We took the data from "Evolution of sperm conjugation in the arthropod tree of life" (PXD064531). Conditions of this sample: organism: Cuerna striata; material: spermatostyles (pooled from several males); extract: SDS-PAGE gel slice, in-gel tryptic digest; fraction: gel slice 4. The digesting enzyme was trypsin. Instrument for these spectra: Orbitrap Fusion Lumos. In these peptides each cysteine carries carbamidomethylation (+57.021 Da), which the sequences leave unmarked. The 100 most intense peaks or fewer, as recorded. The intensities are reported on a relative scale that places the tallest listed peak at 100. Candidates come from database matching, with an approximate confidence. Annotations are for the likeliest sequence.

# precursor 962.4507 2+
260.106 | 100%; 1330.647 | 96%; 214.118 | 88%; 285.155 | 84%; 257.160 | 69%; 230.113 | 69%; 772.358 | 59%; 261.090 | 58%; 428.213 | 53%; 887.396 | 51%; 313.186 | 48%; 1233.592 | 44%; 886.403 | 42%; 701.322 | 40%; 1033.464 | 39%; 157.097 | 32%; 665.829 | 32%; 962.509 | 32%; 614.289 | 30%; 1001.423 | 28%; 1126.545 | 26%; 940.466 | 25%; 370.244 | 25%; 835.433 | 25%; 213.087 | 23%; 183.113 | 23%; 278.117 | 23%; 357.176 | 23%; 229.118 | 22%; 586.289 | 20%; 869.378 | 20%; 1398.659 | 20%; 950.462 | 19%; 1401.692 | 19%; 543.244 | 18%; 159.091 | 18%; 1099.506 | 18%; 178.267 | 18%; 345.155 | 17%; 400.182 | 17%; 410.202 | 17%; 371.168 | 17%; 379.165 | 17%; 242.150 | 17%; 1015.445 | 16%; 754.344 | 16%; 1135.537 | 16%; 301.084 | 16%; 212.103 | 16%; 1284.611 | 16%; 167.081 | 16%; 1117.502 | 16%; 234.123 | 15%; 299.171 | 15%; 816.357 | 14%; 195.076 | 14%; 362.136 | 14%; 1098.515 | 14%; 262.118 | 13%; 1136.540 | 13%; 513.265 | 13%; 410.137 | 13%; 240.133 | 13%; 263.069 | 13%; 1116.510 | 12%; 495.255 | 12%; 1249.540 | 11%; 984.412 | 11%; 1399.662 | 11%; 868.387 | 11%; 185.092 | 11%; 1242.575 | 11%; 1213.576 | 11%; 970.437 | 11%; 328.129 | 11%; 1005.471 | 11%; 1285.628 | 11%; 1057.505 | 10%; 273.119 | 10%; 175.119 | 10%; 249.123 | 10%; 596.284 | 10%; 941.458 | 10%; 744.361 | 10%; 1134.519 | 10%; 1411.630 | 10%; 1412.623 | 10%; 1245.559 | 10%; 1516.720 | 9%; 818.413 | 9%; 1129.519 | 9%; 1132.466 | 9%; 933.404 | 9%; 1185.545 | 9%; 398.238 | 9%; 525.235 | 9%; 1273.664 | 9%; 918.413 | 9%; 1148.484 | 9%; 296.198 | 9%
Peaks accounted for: y2 = 278.117, y3 = 379.165, y8 = 984.412, y12 = 1411.630, b2 = 157.097, b3 = 214.118, b4 = 285.155, b5 = 398.238, b6 = 513.265, b10 = 940.466, b11 = 1126.545, b12 = 1213.576, b13 = 1284.611, b14 = 1398.659, y2-18 = 260.106, y2-17 = 261.090, y3-17 = 362.136, b6-18 = 495.255, a4 = 257.160, a5 = 370.244, internal-GAI = 242.150, internal-SAN = 273.119, internal-PSK = 313.186, internal-WSA = 345.155, internal-GAID = 357.176, internal-DPSK = 428.213, internal-PSKDW = 614.289, internal-PSKDWS = 701.322, imm. W = 159.091, b14 M+1 = 1399.662, y12 M+1 = 1412.623
Best candidate: GVGAIDPSKDWSANFTQM (99%)
PTMs: none
Chemical formula: C84H126N22O28S
Mass error: +1.9 ppm
Intensity explained: 42%
Bonds covered: 12 of 17
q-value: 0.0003
Source protein: Citrate synthase (g.23397, A0A1B6FW63)
Position in protein: 228-245
Residues whose order the peaks leave open: G1-V2, P7-D10, Q17-M18